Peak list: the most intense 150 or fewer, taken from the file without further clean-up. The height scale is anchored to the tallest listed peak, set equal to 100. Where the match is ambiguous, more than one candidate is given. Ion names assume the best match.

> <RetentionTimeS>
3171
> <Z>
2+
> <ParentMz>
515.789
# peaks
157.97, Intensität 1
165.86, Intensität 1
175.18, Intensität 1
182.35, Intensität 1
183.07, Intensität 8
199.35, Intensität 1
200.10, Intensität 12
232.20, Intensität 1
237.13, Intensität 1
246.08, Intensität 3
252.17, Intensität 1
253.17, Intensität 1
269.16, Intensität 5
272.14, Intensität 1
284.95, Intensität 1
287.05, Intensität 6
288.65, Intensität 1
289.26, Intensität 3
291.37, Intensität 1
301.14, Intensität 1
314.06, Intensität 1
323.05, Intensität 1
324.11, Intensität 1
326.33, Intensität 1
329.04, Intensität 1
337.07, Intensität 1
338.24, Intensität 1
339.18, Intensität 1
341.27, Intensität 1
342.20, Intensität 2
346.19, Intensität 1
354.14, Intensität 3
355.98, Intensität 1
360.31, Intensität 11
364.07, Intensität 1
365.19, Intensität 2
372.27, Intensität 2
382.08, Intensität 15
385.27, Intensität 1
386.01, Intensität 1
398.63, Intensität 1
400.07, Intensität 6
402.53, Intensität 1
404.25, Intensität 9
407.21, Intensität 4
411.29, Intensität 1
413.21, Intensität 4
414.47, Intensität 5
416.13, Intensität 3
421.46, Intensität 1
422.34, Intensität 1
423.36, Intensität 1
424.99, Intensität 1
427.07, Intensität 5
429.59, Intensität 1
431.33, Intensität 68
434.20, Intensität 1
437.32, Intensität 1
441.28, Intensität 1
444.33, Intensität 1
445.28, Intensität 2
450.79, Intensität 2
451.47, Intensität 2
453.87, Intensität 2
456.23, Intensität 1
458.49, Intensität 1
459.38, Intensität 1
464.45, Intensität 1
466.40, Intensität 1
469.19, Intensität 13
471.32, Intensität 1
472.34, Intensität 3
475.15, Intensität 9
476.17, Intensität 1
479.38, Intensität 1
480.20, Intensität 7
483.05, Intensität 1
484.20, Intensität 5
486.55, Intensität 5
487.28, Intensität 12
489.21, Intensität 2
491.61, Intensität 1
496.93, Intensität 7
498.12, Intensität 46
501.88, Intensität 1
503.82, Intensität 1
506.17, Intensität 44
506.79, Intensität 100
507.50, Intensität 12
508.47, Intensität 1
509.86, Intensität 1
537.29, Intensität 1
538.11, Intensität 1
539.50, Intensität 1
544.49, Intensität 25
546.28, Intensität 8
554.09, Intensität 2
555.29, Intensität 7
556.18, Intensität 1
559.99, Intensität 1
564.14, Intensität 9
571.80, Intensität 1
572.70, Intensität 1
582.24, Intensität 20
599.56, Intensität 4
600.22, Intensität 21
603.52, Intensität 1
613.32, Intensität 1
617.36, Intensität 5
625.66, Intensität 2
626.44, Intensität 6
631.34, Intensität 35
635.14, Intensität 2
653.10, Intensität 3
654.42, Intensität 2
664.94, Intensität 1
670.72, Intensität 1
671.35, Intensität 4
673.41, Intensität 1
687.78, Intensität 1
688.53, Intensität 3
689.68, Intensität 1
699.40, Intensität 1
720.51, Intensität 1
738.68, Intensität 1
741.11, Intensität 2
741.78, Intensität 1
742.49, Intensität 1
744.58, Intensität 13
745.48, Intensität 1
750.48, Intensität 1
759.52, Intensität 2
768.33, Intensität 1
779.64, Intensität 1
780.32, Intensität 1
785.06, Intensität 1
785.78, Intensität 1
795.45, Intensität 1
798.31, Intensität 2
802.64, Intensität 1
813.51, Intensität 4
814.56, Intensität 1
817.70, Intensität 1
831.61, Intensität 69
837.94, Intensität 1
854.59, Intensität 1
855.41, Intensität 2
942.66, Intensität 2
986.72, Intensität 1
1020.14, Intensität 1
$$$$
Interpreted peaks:
y_2: 246.08
y_3: 360.31
y_4: 431.33
y_5: 544.49
y_6: 631.34
y_7: 744.58
y_8: 831.61
b_2: 200.10
b_3: 287.05
b_5: 487.28
b_6: 600.22
b_7: 671.35
y_3-H2O: 342.20
y_4-H2O: 413.21
y_8-H2O: 813.51
b_2-NH3: 183.07
b_3-H2O: 269.16
b_4-H2O: 382.08
b_5-H2O: 469.19
b_6-H2O: 582.24
prec-H2O^2: 506.79
y_7 isotope: 745.48
y_8-H2O isotope: 814.56
First choice: AQSLSIANAR (confident, 99%)
PTMs: none
Formula: C42H75N15O15
Protein's organism: Trichonephila clavipes
Observed mass: 1029.563 Da
Stretches of unproven order: A1-Q2, A9-R10

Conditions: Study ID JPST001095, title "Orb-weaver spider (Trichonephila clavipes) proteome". This one is from Trichonephila clavipes. Conditions of this sample: material: dragline silk. The sample was digested using trypsin. Which instrument? LTQ Orbitrap. Fragments were measured at unit resolution, so match them within 0.5 m/z.